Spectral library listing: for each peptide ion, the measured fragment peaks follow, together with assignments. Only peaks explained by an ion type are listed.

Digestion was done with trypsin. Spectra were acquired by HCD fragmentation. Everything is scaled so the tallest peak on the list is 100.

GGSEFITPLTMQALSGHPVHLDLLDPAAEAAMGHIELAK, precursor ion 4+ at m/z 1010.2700
312.191|9 internal ITP
313.114|19 b4-H2O
331.125|12 b4
364.150|8 internal SEF
450.198|15 a5
460.183|25 b5-H2O
460.276|9 y4
478.193|31 b5
563.282|12 a6
573.266|17 b6-H2O
591.277|13 b6
664.329|9 a7
674.313|16 b7-H2O
692.324|18 b7
704.866|31 y14 2+
767.441|23 y7
898.480|21 y8
969.516|24 y9
1040.552|28 y10
1116.246|37 y32 3+
1149.929|18 y33 3+
1156.105|10 y22 2+
1156.608|19 y22 2+ iso1
1169.597|17 y11
1240.633|20 y12
1262.618|8 b12
1296.663|12 y25 2+
1311.672|9 y13
1388.718|8 y27 2+
1408.721|100 y14
1523.748|34 y15
1568.792|8 y30 2+
1636.831|9 y16
Certainty: near certain

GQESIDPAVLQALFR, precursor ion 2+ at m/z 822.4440
169.061|8 b2-NH3
173.128|2 internal SI-CO
175.119|4 y1
186.087|23 b2
199.071|2 internal ES-H2O
201.123|2 internal SI
217.082|2 internal ES
258.108|2 internal QE
268.165|2 internal PAV
284.124|2 internal DPA
298.103|5 b3-NH3
315.130|9 b3
322.187|3 y2
383.192|4 internal DPAV
384.151|6 b4-H2O
385.135|5 b4-NH3
402.162|4 b4
435.272|3 y3
445.193|4 internal ESID
487.251|3 a5
497.235|3 b5-H2O
506.308|5 y4
507.808|4 y9 2+
515.246|2 b5
612.262|2 b6-H2O
630.273|2 b6
634.367|6 y5
747.451|18 y6
846.519|8 y7
897.430|2 b9
917.556|4 y8
997.583|2 y9-NH3
1014.609|100 y9
1129.635|54 y10
1242.719|12 y11
1329.750|16 y12
1458.792|7 y13
Certainty: near certain

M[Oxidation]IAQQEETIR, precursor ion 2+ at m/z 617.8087
175.119|6 y1
233.131|57 a2
261.126|17 b2
288.202|5 y2
332.163|14 b3
389.251|7 y3
518.293|6 y4
609.300|7 precursor-NH3 2+
647.334|15 y5
758.366|6 y6-NH3
775.393|33 y6
903.451|40 y7
974.488|100 y8
Certainty: near certain

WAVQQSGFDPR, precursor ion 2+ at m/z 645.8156
120.081|4 imm(F)
159.092|9 imm(W)
175.119|7 y1
200.139|19 internal VQ-CO
228.134|9 internal VQ
230.129|10 a2
258.123|24 b2
272.171|100 y2
357.192|6 b3
591.287|3 y5
678.319|9 y6
806.377|10 y7
917.409|3 y8-NH3
934.435|12 y8
1033.503|9 y9
1104.539|4 y10
Certainty: near certain